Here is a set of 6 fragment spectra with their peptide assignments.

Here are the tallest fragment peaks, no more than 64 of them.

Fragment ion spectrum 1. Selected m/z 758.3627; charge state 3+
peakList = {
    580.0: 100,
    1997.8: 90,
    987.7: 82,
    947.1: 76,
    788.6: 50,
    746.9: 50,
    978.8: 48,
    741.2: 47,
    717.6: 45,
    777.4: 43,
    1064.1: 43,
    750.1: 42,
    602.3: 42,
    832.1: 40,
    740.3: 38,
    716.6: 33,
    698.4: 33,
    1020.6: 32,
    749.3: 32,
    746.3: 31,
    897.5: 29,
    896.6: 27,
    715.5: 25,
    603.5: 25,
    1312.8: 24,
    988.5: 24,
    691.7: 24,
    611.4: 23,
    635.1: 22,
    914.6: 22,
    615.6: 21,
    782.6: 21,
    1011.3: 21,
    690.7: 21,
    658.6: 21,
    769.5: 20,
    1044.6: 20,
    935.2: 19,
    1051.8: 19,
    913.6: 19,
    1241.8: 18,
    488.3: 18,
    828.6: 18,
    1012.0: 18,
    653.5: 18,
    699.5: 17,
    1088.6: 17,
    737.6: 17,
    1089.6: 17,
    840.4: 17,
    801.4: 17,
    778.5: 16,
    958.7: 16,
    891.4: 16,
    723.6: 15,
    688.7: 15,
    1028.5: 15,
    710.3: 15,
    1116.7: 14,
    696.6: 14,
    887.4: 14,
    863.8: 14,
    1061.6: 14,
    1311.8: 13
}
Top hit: DAISC(+57.02)GVNEVAIFGAASETFSK (probable, 90%)
Marked peaks: 611.4 [y5]; 615.6 [b12 2+]; 688.7 [b13 2+]; 698.4 [y6]; 699.5 [y6 13C]; 717.6 [b14 2+]; 769.5 [y7]; 788.6 [b16 2+]; 832.1 [b17 2+]; 840.4 [y8]; 863.8 [y17 2+]; 887.4 [b18-H2O 2+]; 896.6 [b18 2+]; 897.5 [y9]; 935.2 [y18-H2O 2+]; 947.1 [b19 2+]; 987.7 [y19 2+]; 1020.6 [b20 2+]; 1028.5 [b10-NH3]; 1044.6 [y10]; 1064.1 [b21 2+]; 1116.7 [b11]

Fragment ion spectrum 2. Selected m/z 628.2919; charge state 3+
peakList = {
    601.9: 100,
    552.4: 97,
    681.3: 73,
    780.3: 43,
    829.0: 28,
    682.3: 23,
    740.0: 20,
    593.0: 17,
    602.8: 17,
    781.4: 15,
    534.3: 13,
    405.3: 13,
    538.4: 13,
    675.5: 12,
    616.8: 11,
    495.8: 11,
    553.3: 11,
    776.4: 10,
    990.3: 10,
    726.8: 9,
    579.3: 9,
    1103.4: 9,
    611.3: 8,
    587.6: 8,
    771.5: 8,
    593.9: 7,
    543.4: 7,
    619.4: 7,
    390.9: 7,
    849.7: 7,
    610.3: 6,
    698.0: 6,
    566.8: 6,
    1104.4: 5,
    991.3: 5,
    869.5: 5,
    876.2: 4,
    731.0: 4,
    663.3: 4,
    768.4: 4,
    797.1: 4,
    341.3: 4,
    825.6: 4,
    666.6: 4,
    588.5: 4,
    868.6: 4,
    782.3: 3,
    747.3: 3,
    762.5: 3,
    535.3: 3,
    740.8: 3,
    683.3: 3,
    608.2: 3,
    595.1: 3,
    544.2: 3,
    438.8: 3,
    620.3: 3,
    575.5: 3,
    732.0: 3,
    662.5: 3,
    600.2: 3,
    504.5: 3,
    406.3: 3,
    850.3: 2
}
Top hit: DHSYPFENLVFEGGGSK (confident, 99%)
Marked peaks: 405.3 [y5]; 406.3 [y5 13C]; 495.8 [b8 2+]; 534.3 [y6]; 535.3 [y6 13C]; 552.4 [b9 2+]; 600.2 [b5]; 601.9 [b10 2+]; 663.3 [y7-H2O]; 675.5 [b11 2+]; 681.3 [y7]; 682.3 [y7 13C]; 740.0 [b12 2+]; 747.3 [b6]; 768.4 [b13 2+]; 780.3 [y8]; 781.4 [y8 13C]; 990.3 [b8]; 991.3 [b8 13C]; 1103.4 [b9]; 1104.4 [b9 13C]

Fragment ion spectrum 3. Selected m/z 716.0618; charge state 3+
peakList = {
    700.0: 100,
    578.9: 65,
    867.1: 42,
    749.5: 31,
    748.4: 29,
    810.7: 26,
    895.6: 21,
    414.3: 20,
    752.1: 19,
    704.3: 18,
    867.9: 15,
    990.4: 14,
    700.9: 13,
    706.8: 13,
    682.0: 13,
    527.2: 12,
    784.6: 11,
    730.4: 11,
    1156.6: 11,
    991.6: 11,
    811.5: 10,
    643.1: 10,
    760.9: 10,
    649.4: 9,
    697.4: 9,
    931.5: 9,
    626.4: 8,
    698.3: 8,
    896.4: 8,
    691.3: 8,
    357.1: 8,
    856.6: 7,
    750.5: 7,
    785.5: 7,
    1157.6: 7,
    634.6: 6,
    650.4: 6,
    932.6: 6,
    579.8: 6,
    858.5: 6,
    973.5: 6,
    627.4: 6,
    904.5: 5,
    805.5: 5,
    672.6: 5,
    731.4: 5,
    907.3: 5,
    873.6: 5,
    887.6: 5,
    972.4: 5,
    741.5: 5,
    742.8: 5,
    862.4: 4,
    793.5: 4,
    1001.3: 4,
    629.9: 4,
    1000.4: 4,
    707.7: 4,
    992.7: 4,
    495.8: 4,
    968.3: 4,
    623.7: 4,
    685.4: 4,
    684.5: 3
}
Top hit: WFTTLVNQPQFSAVIGPLK (confident, 99%)
Marked peaks: 357.1 [y3]; 414.3 [y4]; 527.2 [y5]; 578.9 [y11 2+]; 626.4 [y6]; 643.1 [y12 2+]; 649.4 [b5]; 682.0 [b11 2+]; 697.4 [y7]; 700.0 [y13 2+]; 730.4 [b6-H2O]; 731.4 [b6-H2O 13C]; 748.4 [b6]; 749.5 [y14 2+]; 752.1 [b13-H2O 2+]; 760.9 [b13 2+]; 784.6 [y8]; 785.5 [y8 13C]; 810.7 [b14 2+]; 856.6 [y16 2+]; 862.4 [b7]; 867.1 [b15 2+]; 895.6 [b16 2+]; 931.5 [y9]; 932.6 [y9 13C]; 972.4 [b8-H2O]; 973.5 [b8-NH3]; 990.4 [b8]; 991.6 [b8 13C]; 1156.6 [y11]; 1157.6 [y11 13C]

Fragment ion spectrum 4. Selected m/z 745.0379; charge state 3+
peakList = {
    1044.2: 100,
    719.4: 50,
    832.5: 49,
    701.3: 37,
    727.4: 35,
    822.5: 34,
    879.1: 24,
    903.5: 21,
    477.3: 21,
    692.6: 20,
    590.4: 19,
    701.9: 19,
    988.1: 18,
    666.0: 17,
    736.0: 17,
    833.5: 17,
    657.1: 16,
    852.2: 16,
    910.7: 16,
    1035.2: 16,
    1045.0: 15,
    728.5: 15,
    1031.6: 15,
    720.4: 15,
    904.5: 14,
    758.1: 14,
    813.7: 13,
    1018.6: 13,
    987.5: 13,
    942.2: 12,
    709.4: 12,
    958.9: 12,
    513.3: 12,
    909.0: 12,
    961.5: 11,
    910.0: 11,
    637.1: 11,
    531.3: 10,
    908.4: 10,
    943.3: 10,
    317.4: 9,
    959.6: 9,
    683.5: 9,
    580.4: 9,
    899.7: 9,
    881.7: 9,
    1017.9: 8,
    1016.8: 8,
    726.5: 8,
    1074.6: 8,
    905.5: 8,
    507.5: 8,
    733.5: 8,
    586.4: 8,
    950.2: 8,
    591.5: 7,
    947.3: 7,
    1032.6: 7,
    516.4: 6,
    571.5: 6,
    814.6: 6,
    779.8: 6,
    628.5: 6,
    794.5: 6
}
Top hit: DGSGTIDVSELQQALELC(+57.02)GLK (confident, 99%)
Marked peaks: 317.4 [y3]; 477.3 [y4]; 516.4 [y9 2+]; 531.3 [b6]; 571.5 [y10-H2O 2+]; 580.4 [y10 2+]; 590.4 [y5]; 591.5 [y5 13C]; 637.1 [y11 2+]; 657.1 [b13-H2O 2+]; 666.0 [b13 2+]; 692.6 [b14-H2O 2+ or y12-H2O 2+]; 701.3 [b14 2+ or y12 2+]; 719.4 [y6]; 720.4 [y6 13C]; 727.4 [b8-H2O]; 728.5 [b8-H2O 13C]; 758.1 [b15 2+]; 794.5 [y14 2+]; 822.5 [b16 2+]; 832.5 [y7]; 833.5 [y7 13C]; 852.2 [y15 2+]; 879.1 [b17 2+]; 903.5 [y8]; 904.5 [y8 13C]; 958.9 [b18 2+ or y17 2+]; 961.5 [b10]; 987.5 [b19 2+ or y18 2+]; 1031.6 [y9]; 1032.6 [y9 13C]; 1035.2 [b20-H2O 2+]; 1044.2 [b20 2+]; 1074.6 [b11]

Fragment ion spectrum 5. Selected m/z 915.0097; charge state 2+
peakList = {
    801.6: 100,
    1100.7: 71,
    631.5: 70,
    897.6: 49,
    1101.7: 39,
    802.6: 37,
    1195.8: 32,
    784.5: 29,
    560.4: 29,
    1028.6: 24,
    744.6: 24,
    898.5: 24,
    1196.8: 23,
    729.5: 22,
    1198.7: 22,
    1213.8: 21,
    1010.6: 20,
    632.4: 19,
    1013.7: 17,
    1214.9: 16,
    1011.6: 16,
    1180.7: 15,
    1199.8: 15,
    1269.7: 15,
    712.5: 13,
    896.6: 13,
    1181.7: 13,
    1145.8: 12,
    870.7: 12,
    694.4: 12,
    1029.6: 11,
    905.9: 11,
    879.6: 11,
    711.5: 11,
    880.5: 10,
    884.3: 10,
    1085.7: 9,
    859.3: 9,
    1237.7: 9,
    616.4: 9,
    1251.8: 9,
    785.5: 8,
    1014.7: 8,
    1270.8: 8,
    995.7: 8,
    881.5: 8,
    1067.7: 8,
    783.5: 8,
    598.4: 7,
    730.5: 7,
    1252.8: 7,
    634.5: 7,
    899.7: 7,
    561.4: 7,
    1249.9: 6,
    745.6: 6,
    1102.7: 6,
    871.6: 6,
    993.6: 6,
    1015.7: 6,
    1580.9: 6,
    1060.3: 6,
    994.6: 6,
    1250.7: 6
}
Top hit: TDATNLISVIGIANTIGR (probable, 90%)
Marked peaks: 560.4 [y5]; 561.4 [y5 13C]; 598.4 [b6-H2O]; 616.4 [b6]; 631.5 [y6]; 632.4 [y6 13C]; 711.5 [b7-H2O]; 712.5 [b7-NH3]; 729.5 [b7]; 730.5 [b7 13C]; 744.6 [y7]; 745.6 [y7 13C]; 783.5 [y8-H2O]; 784.5 [y8-NH3]; 785.5 [y8-NH3 13C]; 801.6 [y8]; 802.6 [y8 13C]; 897.6 [b9-H2O or y9-NH3]; 905.9 [precursor-H2O 2+]; 995.7 [y10-H2O]; 1010.6 [b10-H2O]; 1011.6 [b10-H2O 13C]; 1013.7 [y10]; 1014.7 [y10 13C]; 1028.6 [b10]; 1029.6 [b10 13C]; 1067.7 [b11-H2O]; 1085.7 [b11]; 1100.7 [y11]; 1101.7 [y11 13C]; 1180.7 [b12-H2O]; 1181.7 [b12-H2O 13C]; 1195.8 [y12-H2O]; 1198.7 [b12]; 1199.8 [b12 13C]; 1213.8 [y12]; 1214.9 [y12 13C]; 1251.8 [b13-H2O]; 1269.7 [b13]; 1270.8 [b13 13C]; 1580.9 [b16-NH3]

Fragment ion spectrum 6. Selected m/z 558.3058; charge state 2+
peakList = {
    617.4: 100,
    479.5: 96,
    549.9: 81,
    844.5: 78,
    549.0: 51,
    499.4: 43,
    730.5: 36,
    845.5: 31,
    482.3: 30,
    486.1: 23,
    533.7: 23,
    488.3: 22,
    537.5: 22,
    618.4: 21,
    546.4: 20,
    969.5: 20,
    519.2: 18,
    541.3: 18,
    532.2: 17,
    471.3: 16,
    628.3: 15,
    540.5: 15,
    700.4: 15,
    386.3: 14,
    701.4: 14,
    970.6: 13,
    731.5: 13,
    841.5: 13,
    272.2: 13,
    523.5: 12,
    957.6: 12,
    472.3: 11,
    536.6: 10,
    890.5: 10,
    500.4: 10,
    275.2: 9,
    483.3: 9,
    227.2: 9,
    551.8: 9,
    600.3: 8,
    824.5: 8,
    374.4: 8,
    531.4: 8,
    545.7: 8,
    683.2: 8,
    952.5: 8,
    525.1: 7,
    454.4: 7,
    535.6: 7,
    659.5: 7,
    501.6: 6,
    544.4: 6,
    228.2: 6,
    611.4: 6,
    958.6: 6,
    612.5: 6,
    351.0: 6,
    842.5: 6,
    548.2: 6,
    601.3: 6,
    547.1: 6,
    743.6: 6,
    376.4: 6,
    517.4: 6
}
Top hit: SAINIENVQK (confident, 99%)
Marked peaks: 272.2 [b3]; 275.2 [y2]; 374.4 [y3]; 386.3 [b4]; 471.3 [y4-NH3 or a5]; 479.5 [y8 2+]; 482.3 [b5-NH3]; 483.3 [b5-NH3 13C]; 488.3 [y4]; 499.4 [b5]; 500.4 [b5 13C]; 549.0 [precursor-H2O 2+]; 600.3 [y5-NH3 or a6]; 611.4 [b6-NH3]; 617.4 [y5]; 618.4 [y5 13C]; 628.3 [b6]; 730.5 [y6]; 731.5 [y6 13C]; 824.5 [b8-NH3]; 841.5 [b8]; 842.5 [b8 13C]; 844.5 [y7]; 845.5 [y7 13C]; 952.5 [b9-NH3]; 957.6 [y8]; 958.6 [y8 13C]; 969.5 [b9]; 970.6 [b9 13C]

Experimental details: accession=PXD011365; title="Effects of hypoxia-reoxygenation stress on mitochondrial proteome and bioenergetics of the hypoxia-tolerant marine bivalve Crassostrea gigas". The sample was obtained from Magallana gigas. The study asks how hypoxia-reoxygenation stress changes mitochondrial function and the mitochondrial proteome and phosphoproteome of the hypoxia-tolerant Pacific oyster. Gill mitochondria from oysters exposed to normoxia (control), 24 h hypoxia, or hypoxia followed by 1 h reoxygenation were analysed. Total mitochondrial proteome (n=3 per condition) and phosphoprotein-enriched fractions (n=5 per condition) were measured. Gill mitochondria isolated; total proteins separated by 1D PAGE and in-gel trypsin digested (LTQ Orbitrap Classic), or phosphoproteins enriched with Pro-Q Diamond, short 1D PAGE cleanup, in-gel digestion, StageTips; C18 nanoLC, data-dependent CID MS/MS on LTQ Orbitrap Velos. Enzyme used for proteolysis: trypsin. Fragment m/z values are accurate only to about 0.5.